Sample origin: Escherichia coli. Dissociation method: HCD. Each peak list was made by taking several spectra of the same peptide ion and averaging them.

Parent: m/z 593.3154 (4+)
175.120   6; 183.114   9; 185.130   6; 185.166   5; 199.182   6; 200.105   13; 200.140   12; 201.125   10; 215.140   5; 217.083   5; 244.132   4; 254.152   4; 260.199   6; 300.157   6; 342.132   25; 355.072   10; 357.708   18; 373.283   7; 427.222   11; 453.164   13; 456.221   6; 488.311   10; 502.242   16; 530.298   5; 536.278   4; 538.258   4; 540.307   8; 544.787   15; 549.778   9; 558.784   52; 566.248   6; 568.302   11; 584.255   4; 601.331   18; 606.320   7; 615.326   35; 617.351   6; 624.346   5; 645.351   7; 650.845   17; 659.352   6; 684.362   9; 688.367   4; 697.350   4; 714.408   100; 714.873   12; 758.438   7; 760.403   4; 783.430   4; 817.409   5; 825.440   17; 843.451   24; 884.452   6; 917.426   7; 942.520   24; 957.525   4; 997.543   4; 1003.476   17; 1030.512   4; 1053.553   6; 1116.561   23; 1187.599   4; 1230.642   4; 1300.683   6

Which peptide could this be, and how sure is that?
AKSDKASEGELLAQVEPEDLIK, probability 99%

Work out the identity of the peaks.
  183.114 b2-NH3
  185.130 internal LA
  200.105 internal AQ
  200.140 b2
  217.083 internal SE
  244.132 internal DK
  260.199 y2
  300.157 internal GEL
  342.132 internal PED
  357.708 y6²⁺
  373.283 y3
  488.311 y4
  502.242 b10²⁺
  530.298 b5
  549.778 b11-H2O²⁺
  558.784 b11²⁺
  568.302 internal PEDLI
  601.331 b6
  606.320 b12-H2O²⁺
  615.326 b12²⁺
  617.351 y5
  650.845 b13²⁺
  688.367 b7
  714.408 y6
  714.873 b14²⁺
  817.409 b8
  825.440 y7-H2O
  843.451 y7
  942.520 y8
  1003.476 b10
  1053.553 y9-NH3
  1116.561 b11
  1300.683 b13

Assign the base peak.
m/z 714.408 = y6; the last 6 residues (PEDLIK), charge 1+.

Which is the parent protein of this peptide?
ATP-dependent Clp protease ATP-binding subunit ClpX (clpX, P0A6H1), residues 276 to 297.

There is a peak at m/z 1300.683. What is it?
Peak m/z 1300.683 -> b13: the first 13 residues (AKSDKASEGELLA), charge 1+.

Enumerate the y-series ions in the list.
y2, y3, y4, y5, y6, y7 and y8.